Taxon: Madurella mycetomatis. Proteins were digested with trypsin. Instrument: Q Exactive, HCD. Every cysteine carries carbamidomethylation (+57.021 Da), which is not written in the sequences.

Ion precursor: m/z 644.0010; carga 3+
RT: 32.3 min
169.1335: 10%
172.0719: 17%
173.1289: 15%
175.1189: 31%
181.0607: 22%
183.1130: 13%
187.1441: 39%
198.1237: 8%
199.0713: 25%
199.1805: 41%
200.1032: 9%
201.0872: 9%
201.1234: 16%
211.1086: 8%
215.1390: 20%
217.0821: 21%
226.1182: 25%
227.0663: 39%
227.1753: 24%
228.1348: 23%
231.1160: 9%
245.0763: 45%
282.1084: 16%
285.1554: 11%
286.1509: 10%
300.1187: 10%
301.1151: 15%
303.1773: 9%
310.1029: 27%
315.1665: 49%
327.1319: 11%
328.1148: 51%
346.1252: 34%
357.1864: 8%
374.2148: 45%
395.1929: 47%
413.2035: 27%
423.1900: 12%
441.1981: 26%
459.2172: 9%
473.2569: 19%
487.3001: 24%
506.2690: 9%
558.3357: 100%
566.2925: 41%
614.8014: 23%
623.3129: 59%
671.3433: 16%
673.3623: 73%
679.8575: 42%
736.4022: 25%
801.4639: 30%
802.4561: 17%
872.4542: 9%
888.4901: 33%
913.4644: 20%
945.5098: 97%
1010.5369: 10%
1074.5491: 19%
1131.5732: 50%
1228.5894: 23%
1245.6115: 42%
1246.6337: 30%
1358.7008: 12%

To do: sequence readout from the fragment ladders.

A neutral mass of 1928.981 Da follows from the precursor at m/z 644.0010 with charge 3+.

Reading from the C-terminal end, the y series starts at water plus a proton (19.018):
y1 175.1189: +156.1011 = R
y2 303.1773: +128.0584 = Q
y3 374.2148: +71.0375 = A
y4 487.3001: +113.0853 = L/I
y5 558.3357: +71.0356 = A
y6 673.3623: +115.0266 = D
y7 801.4639: +128.1016 = K
y8 888.4901: +87.0262 = S
y9 945.5098: +57.0197 = G
y10 1074.5491: +129.0393 = E
y11 1131.5732: +57.0241 = G
y12 1245.6115: +114.0383 = N
y13 1358.7008: +113.0893 = L/I
MH+ minus the last y ion: 571.29 = a gap, left open

b series, N-terminal end first, starting from the mass of a proton (1.007):
b2 245.0763: +244.0690 = a gap that fits D + E, or M(+15.99) + P (order open)
b3 346.1252: +101.0489 = T

From b 346.1252, y 1358.7008 and the neutral mass: 226.17 = tentatively L/I + L/I

Result: [244.0690]T[226.17]LNGEGSKDALAQR, incomplete where a mass is shown. Each L may be isoleucine.

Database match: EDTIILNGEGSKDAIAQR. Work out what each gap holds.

ED accounts for the 244.0690 gap (calc. 244.070).
II accounts for the 226.17 gap (calc. 226.168).
Peptide mass: 1928.980 Da (calculated).

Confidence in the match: 99%
Identified fragments:
| m/z | ion |
|---|---|
| 175.1189 | y1 |
| 303.1773 | y2 |
| 374.2148 | y3 |
| 487.3001 | y4 |
| 558.3357 | y5 |
| 673.3623 | y6 |
| 801.4639 | y7 |
| 888.4901 | y8 |
| 945.5098 | y9 |
| 473.2569 | y9²⁺ |
| 1074.5491 | y10 |
| 1131.5732 | y11 |
| 566.2925 | y11²⁺ |
| 1245.6115 | y12 |
| 623.3129 | y12²⁺ |
| 1358.7008 | y13 |
| 679.8575 | y13²⁺ |
| 736.4022 | y14²⁺ |
| 245.0763 | b2 |
| 346.1252 | b3 |
| 286.1509 | y2-NH3 |
| 357.1864 | y3-NH3 |
| 1228.5894 | y12-NH3 |
| 614.8014 | y12-NH3²⁺ |
| 671.3433 | y13-NH3²⁺ |
| 227.0663 | b2-H2O |
| 328.1148 | b3-H2O |
| 441.1981 | b4-H2O |
| 217.0821 | a2 |
| 172.0719 | internal-NG |
| 187.1441 | internal-TI-CO |
| 199.1805 | internal-II-CO |
| 200.1032 | internal-AQ |
| 215.1390 | internal-TI |
| 227.1753 | internal-II |
| 228.1348 | internal-LN |
| 285.1554 | internal-LNG |
| 301.1151 | internal-NGE |
| 315.1665 | internal-KDA |